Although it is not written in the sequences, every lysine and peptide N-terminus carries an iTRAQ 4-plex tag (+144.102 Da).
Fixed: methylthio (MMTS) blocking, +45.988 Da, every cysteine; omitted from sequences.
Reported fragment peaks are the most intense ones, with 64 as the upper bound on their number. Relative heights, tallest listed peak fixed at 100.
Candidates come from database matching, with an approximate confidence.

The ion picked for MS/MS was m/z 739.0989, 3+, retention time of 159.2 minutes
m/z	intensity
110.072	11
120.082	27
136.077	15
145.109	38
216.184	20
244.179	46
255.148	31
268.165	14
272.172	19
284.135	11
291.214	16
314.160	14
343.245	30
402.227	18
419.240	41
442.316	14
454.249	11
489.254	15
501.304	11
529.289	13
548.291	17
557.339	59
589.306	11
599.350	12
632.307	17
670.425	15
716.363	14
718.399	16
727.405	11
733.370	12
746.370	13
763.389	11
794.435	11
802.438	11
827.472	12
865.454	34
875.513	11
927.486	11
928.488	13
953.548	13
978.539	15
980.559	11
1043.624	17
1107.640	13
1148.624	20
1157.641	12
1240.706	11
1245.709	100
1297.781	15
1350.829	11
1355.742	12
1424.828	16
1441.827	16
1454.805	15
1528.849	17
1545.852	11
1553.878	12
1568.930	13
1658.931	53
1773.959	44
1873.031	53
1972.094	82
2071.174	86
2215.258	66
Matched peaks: 272.172 y2, 419.240 y3, 548.291 y4, 718.399 y6, 865.454 y7, 978.539 y8, 1245.709 y11, 1545.852 y14, 1658.931 y15, 1773.959 y16, 1873.031 y17, 1972.094 y18, 244.179 b1, 343.245 b2, 442.316 b3, 557.339 b4, 670.425 b5, 1350.829 b12, 1568.930 b14, 255.148 y2-17, 1528.849 y14-17, 953.548 b8-17, 1107.640 b10-17, 216.184 a1, 2215.258 p, 268.165 int(PGL), 120.082 immonium F, 145.109 whole tag
Proposed peptides:
- VVVDLSGRPGLIFAVEFPR, 99%
Mods: only the fixed ones; Calculated monoisotopic mass: 2214.2647 Da; Bond coverage: 13 of 18; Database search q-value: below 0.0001; Species: Acidithiobacillus ferrooxidans; Observed mass: 2214.275 Da; Residues whose order the peaks leave open: S6-R8, P9-L11, P18-R19

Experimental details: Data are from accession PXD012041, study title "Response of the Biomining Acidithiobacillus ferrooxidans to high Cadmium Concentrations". The sample derives from Acidithiobacillus ferrooxidans ATCC 53993. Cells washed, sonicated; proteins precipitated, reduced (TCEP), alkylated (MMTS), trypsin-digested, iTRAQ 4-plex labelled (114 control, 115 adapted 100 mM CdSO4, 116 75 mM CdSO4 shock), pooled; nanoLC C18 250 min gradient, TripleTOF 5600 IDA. The enzyme used for digestion was trypsin. Acquisition was done on TripleTOF 5600.